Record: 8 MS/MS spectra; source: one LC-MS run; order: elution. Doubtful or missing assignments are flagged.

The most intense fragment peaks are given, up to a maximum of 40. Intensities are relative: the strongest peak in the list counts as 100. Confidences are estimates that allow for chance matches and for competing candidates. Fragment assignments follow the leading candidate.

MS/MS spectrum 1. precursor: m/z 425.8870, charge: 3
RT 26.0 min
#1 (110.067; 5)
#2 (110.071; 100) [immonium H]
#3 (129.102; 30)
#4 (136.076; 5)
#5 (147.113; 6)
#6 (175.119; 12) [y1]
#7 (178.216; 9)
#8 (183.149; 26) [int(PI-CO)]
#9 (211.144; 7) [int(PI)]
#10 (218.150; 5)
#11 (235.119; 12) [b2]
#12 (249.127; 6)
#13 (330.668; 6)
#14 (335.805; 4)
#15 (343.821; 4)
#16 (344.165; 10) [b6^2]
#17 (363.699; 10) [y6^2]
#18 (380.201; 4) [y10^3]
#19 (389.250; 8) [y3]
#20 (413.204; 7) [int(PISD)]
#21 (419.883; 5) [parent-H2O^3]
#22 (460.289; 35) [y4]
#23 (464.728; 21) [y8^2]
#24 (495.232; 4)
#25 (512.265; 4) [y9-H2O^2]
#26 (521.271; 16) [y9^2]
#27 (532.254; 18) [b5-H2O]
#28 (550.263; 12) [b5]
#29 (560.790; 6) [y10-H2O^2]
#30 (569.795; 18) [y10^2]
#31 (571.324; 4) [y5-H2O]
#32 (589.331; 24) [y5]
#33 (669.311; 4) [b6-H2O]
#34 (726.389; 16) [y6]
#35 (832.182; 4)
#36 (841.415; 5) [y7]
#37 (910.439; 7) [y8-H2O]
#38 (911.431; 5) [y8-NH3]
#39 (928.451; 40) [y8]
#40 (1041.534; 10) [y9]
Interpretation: HPISDHEATLR 50% / HPLSDHEATLR 50%

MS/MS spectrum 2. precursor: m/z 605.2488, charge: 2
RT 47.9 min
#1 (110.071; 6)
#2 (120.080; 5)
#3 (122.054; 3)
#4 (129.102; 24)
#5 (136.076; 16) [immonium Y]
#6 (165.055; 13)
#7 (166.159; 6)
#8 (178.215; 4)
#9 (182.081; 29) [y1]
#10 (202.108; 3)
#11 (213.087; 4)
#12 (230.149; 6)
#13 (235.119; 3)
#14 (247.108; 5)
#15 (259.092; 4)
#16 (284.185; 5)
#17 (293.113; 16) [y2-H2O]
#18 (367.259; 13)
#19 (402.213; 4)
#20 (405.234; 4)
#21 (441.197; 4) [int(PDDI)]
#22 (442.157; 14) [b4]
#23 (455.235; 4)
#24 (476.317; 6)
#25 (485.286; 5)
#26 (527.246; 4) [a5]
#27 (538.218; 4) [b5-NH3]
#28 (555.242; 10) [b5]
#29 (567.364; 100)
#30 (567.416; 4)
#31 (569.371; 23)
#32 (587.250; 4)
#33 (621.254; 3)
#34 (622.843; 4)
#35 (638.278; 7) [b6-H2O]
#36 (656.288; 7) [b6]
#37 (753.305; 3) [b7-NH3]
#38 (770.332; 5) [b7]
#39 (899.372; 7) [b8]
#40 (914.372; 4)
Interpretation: NPDDITNEEY 98%

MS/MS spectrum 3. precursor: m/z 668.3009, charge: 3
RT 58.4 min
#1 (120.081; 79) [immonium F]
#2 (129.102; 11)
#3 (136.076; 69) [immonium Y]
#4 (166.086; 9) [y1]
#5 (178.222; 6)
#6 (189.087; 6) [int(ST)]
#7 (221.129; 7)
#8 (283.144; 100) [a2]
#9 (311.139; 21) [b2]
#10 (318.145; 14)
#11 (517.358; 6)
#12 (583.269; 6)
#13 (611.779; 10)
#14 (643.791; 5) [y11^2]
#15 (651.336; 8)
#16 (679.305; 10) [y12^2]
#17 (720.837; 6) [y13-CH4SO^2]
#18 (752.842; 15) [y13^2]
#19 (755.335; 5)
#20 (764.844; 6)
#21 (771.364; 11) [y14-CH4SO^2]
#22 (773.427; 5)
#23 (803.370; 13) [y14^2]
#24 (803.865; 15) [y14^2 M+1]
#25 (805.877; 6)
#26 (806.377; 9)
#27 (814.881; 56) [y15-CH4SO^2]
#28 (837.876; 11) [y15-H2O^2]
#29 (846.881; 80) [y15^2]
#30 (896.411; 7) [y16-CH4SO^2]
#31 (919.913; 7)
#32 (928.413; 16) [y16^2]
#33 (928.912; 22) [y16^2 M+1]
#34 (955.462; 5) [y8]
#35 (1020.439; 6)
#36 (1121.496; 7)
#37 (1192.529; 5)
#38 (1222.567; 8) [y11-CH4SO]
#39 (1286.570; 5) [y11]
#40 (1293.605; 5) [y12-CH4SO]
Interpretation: FYSTFATDDRKEGM(ox)TAF 99%

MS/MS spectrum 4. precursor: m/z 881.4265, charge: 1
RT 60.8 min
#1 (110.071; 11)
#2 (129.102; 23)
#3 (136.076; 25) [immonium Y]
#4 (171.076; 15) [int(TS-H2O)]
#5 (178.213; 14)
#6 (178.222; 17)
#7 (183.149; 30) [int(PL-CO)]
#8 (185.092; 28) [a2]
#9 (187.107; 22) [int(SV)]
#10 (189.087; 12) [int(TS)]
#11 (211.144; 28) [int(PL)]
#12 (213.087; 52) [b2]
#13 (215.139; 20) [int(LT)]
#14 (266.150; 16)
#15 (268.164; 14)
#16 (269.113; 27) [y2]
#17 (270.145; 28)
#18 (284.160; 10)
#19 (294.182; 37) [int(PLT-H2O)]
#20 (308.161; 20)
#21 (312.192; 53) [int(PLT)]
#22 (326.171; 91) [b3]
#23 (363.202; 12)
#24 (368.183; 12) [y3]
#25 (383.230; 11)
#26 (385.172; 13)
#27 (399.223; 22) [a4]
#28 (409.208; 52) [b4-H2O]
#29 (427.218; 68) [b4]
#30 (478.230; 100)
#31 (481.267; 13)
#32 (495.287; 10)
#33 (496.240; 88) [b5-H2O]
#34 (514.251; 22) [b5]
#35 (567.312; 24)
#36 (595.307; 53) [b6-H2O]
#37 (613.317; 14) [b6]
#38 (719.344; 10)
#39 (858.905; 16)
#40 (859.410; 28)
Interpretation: DPLTSVSY 99%

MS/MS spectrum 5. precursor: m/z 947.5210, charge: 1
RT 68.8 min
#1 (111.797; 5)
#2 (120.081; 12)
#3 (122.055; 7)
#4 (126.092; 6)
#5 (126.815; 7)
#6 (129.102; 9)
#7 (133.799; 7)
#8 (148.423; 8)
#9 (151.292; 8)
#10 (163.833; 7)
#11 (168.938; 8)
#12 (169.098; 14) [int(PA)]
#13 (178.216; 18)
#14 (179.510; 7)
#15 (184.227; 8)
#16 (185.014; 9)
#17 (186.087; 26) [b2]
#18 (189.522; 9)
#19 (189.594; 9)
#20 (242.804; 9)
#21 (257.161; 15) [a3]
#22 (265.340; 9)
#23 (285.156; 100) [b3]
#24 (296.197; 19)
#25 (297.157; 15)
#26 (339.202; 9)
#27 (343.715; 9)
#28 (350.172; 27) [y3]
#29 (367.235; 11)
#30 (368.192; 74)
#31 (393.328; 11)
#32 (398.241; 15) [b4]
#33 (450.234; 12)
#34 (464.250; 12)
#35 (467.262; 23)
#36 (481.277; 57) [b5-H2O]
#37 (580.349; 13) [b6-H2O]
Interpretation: NAVITVPAY 85%

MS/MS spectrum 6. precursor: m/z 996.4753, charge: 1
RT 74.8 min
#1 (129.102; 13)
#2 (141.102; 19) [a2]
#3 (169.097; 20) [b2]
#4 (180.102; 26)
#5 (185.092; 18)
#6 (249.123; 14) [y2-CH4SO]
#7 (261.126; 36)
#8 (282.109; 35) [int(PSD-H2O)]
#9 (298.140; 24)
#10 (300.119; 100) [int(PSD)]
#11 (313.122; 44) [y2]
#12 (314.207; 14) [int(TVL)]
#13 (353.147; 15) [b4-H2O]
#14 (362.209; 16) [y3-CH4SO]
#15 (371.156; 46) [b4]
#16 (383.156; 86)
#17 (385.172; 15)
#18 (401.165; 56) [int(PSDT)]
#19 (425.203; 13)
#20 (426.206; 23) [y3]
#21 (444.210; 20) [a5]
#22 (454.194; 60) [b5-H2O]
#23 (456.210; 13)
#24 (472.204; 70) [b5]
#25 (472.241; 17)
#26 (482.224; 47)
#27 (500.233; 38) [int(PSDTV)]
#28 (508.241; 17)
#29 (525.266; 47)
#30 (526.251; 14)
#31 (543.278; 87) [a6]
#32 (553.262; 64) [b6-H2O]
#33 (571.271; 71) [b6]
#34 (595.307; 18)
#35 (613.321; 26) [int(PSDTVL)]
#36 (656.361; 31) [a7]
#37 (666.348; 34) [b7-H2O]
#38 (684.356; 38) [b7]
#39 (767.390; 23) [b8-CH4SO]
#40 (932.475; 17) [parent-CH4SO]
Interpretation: APSDTVLM(ox)F 99%

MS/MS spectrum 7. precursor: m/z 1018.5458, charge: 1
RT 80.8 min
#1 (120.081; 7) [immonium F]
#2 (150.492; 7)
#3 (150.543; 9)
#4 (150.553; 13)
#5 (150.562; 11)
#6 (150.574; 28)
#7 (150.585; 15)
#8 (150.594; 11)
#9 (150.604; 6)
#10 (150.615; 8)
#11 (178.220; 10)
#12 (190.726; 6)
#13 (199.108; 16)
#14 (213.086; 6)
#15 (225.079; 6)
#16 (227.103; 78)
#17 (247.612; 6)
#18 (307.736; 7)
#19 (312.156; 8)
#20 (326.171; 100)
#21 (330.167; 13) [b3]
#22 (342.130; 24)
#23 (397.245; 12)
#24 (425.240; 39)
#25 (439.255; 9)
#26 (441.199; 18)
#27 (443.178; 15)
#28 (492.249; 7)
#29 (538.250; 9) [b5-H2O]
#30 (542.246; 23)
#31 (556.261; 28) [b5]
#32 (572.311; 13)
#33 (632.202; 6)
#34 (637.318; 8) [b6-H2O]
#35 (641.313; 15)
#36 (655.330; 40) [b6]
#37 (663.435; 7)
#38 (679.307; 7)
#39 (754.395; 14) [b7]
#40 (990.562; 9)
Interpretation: ITDPEVVFV 90%

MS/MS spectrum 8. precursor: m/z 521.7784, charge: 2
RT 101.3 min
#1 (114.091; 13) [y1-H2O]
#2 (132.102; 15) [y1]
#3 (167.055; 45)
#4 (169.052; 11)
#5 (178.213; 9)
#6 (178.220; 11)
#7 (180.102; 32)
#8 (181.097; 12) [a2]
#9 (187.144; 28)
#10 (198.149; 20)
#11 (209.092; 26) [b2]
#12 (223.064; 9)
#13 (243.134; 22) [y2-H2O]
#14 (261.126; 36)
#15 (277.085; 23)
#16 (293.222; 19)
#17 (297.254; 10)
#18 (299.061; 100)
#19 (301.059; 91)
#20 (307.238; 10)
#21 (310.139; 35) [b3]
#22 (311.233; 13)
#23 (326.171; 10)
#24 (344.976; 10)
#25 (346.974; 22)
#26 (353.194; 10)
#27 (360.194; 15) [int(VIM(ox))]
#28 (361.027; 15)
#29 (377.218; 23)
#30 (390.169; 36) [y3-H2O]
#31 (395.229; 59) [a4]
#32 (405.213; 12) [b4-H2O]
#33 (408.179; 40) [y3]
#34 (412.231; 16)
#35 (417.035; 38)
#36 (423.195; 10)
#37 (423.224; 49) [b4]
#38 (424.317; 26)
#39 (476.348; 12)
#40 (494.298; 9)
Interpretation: (pyro)-QPTLVIM(ox)EL 99%

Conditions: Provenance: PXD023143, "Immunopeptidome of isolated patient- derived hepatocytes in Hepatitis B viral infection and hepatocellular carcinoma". The sample was taken from Homo sapiens. No digest: the peptides were measured without adding a protease. Acquisition: HCD on Orbitrap Fusion Lumos.